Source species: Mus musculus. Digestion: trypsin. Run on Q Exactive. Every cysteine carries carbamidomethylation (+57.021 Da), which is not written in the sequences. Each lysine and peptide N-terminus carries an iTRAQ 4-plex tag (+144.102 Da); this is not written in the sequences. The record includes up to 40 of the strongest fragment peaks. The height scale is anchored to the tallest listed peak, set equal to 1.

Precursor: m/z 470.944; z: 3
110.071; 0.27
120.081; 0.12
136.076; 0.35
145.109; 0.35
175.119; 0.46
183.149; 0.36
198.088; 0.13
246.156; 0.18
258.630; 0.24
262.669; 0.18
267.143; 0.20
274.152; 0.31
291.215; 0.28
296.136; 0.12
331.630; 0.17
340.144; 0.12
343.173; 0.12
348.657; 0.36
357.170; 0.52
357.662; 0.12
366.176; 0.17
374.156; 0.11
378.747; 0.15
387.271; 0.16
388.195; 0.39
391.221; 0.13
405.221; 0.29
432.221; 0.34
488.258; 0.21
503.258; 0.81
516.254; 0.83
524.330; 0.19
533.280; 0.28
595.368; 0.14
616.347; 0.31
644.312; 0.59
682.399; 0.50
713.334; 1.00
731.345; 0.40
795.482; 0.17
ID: TGEALISAHLVR
How sure: 99%
Monoisotopic mass: 1409.8112 Da
Bonds covered: 9 of 11
Precursor neutral mass: 1409.810 Da
Residues the ladder does not order: G2-E3, L10-V11
Peak identities:
* 503.258 = b4
* 682.399 = y6
* 175.119 = y1
* 145.109 = tag ion
* 432.221 = b3
* 616.347 = b5
* 110.071 = Imm-H
* 524.330 = y4
* 262.669 = y4++
* 246.156 = b1
* 795.482 = y7
* 387.271 = y3
* 595.368 = y5
* 296.136 = internal SAH